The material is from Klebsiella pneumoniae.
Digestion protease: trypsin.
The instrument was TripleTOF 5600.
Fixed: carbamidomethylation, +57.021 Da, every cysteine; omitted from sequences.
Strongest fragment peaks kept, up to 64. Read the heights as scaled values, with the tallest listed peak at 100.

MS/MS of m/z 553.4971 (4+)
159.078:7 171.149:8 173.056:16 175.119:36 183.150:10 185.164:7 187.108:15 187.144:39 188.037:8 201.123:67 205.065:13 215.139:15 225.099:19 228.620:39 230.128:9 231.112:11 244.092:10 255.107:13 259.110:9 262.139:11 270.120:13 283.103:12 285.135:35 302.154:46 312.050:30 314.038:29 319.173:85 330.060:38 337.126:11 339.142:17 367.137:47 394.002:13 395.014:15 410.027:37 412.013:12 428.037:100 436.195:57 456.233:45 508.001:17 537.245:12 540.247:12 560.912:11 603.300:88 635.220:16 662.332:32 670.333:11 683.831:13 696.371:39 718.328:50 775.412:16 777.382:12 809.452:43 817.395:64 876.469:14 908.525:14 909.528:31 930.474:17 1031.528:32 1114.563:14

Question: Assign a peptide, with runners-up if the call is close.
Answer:
- GDAGM[Oxidation]FDVSHM[Oxidation]TIVDFHGSR, probability 0.99

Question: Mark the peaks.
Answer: y1 175.12; y3 319.17; y4 456.23; y4++ 228.62; y5 603.30; y5++ 302.15; y6 718.33; y7 817.40; y8 930.47; y9 1031.53; b2 173.06; b3 244.09; y10-CH4SO 1114.56; b4-H2O 283.10